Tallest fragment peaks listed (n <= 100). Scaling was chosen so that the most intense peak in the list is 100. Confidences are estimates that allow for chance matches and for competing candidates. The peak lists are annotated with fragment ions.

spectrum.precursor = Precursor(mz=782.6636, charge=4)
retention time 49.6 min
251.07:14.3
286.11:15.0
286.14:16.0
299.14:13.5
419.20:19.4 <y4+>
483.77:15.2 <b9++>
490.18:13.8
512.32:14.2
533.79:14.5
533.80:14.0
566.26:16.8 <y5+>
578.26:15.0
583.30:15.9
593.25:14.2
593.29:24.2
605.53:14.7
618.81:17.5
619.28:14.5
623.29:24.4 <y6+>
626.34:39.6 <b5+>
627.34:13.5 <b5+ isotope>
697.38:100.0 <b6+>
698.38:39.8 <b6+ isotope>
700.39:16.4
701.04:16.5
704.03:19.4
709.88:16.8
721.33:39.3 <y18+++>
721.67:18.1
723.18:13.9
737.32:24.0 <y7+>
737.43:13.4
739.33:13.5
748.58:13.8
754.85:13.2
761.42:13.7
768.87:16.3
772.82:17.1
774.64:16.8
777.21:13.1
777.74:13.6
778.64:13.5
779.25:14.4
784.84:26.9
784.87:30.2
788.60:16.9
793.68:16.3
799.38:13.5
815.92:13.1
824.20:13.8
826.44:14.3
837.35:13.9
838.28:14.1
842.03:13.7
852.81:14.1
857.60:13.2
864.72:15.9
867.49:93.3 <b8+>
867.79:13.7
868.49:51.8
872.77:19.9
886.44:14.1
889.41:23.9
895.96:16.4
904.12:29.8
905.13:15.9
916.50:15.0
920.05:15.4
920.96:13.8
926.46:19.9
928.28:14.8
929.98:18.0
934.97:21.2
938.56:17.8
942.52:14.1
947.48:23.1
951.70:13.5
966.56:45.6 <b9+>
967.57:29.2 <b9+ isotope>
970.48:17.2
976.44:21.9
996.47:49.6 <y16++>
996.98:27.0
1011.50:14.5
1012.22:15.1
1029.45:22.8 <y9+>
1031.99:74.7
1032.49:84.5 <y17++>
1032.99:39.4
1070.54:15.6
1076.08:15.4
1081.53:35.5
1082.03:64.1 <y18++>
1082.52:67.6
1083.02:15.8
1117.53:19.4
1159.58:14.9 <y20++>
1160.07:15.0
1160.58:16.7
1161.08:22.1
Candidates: {"RQLLDALGVVASEYRWKIYENGFSGQK": 0.99}
Elemental formula: C142H219N39O41
Mass error: +0.1 ppm
Bonds covered: 12 of 26
Residues the ladder does not order: R1-D5, S12-I18, Y19-E20, S24-K27

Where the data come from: Sample: Euglena gracilis. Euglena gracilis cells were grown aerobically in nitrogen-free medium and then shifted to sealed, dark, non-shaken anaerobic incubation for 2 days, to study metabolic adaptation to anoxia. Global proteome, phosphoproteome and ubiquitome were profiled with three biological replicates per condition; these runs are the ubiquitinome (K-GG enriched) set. Sample details: strain: NIES-48; material: cells; treatment: aerobic; medium: nitrogen-free modified Cramer-Myers medium pH 3.5; extract: K-epsilon-GG ubiquitin remnant peptide enrichment; method: timsTOF HT, 60 min gradient, DDA. The enzyme used for digestion was trypsin. The fragment scans are low resolution (about ±0.5 m/z).